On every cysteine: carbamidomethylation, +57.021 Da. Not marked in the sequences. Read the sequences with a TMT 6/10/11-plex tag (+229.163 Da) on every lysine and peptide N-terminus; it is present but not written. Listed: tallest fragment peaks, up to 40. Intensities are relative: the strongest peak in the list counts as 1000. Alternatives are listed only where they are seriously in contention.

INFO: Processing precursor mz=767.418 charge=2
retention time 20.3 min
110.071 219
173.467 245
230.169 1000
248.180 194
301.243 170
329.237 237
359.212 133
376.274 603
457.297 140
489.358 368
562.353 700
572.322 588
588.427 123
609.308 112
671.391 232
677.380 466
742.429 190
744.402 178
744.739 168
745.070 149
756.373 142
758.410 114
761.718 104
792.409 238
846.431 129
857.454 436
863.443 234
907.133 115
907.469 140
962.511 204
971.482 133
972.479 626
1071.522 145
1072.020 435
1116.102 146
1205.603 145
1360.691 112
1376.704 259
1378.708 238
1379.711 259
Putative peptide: VQDVAN(deam)DWK, very strong
Monoisotopic mass: 1532.8241 Da
Matched intensity: 60%
Cleavages seen: 8 of 8
Source protein: Threonine synthase (CTHT_0002020, G0RZ80)
Protein's organism: Chaetomium thermophilum
Observed mass: 1532.821 Da
Peak labels:
mz,ion
230.169,whole tag
301.243,a1
329.237,b1
376.274,y1
457.297,b2
562.353,y2
572.322,b3
671.391,b4
677.380,y3
742.429,b5
758.410,parent-H2O++
792.409,y4
857.454,b6
863.443,y5
962.511,y6
972.479,b7
1205.603,y8

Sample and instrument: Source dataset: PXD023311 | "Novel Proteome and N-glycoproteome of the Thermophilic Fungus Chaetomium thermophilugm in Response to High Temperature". Sample: Thermochaetoides thermophila. The sample: strain: CGMCC 3.17990; material: mycelium; medium: CCM medium; time: 3 days growth; temperature: 30, 50 and 55 °C mixed in one TMT set; fraction: 7. The sample was digested using trypsin. Spectra from Q Exactive Plus, fragmentation method HCD.